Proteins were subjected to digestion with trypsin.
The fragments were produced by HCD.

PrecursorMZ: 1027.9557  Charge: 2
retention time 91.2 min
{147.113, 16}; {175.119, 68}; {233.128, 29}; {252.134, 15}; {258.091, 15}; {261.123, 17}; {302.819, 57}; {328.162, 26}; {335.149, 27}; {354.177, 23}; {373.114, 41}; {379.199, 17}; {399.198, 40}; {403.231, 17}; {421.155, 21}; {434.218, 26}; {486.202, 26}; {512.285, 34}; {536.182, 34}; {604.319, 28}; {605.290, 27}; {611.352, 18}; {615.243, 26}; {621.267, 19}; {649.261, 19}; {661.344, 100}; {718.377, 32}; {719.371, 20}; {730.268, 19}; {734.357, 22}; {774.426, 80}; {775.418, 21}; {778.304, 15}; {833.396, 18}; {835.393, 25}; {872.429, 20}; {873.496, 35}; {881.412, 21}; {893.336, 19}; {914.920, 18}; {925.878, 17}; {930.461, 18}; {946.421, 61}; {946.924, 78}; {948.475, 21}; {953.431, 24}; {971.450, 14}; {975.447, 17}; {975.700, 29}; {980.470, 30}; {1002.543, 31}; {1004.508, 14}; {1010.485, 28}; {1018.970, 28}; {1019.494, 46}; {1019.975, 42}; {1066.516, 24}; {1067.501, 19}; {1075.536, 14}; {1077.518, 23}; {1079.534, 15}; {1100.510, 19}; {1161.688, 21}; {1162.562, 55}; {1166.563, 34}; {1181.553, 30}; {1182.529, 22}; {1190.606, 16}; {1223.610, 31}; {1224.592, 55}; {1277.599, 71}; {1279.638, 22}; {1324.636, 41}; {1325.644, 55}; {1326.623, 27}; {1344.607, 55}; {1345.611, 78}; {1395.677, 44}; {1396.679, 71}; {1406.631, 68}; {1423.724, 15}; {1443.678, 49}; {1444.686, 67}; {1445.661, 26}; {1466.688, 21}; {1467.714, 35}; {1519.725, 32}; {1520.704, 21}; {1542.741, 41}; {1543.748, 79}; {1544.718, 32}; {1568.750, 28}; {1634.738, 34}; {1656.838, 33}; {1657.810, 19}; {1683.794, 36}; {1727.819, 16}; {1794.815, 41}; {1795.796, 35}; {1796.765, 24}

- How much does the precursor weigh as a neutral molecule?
  Take the m/z, subtract 1.00728, multiply what remains by 2, and you get 2053.897 Da.

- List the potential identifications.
  YPC[Carbamidomethyl]DLEDC[Carbamidomethyl]EVLGGLVC[Carbamidomethyl]R, probability 0.99

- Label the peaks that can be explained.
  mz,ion
175.119,y1
233.128,a2
261.123,b2
335.149,y2
373.114,int. PC[Carbamidomethyl]D
421.155,b3
434.218,y3
486.202,int. PC[Carbamidomethyl]DL
536.182,b4
604.319,y5
615.243,int. PC[Carbamidomethyl]DLE
621.267,a5
649.261,b5
661.344,y6
730.268,int. PC[Carbamidomethyl]DLED
774.426,y7
778.304,b6
873.496,y8
893.336,b7
946.421,y16++
946.924,y16++ iso1
1002.543,y9
1162.562,y10
1277.599,y11
1406.631,y12
1519.725,y13
1634.738,y14

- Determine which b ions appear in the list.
  b2, b3, b4, b5, b6 and b7.